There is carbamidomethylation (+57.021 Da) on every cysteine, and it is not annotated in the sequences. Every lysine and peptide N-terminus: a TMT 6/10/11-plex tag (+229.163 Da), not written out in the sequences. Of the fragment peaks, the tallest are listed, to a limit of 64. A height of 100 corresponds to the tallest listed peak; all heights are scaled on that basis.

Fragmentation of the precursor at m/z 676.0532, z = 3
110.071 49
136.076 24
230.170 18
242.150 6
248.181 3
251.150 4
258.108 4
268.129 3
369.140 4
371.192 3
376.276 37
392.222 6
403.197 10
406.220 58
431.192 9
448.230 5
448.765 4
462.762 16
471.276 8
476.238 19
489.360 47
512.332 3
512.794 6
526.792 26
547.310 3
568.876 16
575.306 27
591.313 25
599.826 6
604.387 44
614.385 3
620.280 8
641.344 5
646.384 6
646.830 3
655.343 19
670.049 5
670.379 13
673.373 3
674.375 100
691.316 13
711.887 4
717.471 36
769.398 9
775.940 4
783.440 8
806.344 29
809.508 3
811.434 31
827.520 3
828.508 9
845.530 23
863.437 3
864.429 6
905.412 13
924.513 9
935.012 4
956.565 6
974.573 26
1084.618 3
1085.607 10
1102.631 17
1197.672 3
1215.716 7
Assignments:
110.071 → immonium H
230.170 → intact tag
242.150 → internal-LQ
251.150 → internal-HL
258.108 → internal-QE
371.192 → internal-LQE
376.276 → y1
406.220 → b5 2+
462.762 → b6 2+
476.238 → b2
489.360 → y2
526.792 → b7 2+
547.310 → a3
575.306 → b3
591.313 → b8 2+
604.387 → y3
646.384 → a4
646.830 → b9-NH3 2+
655.343 → b9 2+
670.049 → parent-H2O 3+
670.379 → parent-NH3 3+
674.375 → b4
711.887 → b10 2+
717.471 → y4
769.398 → b11 2+
783.440 → a5
811.434 → b5
827.520 → y5-H2O
828.508 → y5-NH3
845.530 → y5
924.513 → b6
956.565 → y6-H2O
974.573 → y6
1084.618 → y7-H2O
1085.607 → y7-NH3
1102.631 → y7
1215.716 → y8
Candidate: MDVVHLQEQLDLK
Confidence: high, 99%
Modifications: only the fixed ones
Formula: C84[13C]8H154N20[15N]2O26S
Intensity explained: 78%
Cleavages seen: 11 of 12
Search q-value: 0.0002
Source protein: Axonemal dynein light intermediate polypeptide 1 (DNALI1, O14645)
Residues: 97-109
Protein's organism: Homo sapiens
Observed mass: 2025.138 Da

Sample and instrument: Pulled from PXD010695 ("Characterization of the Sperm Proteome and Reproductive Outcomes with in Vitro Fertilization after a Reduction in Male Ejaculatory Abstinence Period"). The sample comes from Homo sapiens. Recorded for this sample: material: sperm from semen; clinical group: normal. Digested with trypsin. The measurements used Orbitrap Fusion as the mass spectrometer and HCD for fragmentation.